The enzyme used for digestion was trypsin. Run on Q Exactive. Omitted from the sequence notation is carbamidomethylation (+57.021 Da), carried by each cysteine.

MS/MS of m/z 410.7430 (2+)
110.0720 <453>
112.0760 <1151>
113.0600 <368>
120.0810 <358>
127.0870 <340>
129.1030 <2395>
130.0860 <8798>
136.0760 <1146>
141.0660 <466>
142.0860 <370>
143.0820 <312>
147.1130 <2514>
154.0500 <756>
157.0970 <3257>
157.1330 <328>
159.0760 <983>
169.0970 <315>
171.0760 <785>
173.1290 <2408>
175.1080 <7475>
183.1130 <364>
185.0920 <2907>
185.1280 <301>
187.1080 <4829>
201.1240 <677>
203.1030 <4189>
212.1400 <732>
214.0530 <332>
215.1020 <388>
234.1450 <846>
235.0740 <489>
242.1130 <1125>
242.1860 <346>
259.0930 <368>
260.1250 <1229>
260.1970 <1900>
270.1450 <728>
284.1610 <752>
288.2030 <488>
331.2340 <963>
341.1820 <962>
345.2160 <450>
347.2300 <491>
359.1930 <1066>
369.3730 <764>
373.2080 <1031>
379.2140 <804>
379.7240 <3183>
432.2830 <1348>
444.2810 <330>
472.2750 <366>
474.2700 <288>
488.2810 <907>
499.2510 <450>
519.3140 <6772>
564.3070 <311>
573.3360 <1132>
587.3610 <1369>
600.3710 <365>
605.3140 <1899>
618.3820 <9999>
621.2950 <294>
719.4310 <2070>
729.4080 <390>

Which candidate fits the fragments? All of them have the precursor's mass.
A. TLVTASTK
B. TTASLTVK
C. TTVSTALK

Answer C: TTVSTALK.

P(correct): 99%
Explained peaks:
| m/z | ion |
|---|---|
| 147.1130 | y1 |
| 260.1970 | y2 |
| 331.2340 | y3 |
| 432.2830 | y4 |
| 519.3140 | y5 |
| 618.3820 | y6 |
| 719.4310 | y7 |
| 203.1030 | b2 |
| 129.1030 | y1-H2O |
| 130.0860 | y1-NH3 |
| 242.1860 | y2-H2O |
| 600.3710 | y6-H2O |
| 185.0920 | b2-H2O |
| 284.1610 | b3-H2O |
| 175.1080 | a2 |
| 157.1330 | int(AL-CO) |
| 169.0970 | int(VS-H2O) |
| 173.1290 | int(TV-CO) |
| 183.1130 | int(TV-H2O) |
| 185.1280 | int(AL) |
| 187.1080 | int(VS) |
| 201.1240 | int(TV) |
| 242.1130 | int(STA-H2O) |
| 260.1250 | int(STA) |
| 359.1930 | int(VSTA) |
| 373.2080 | int(STAL) |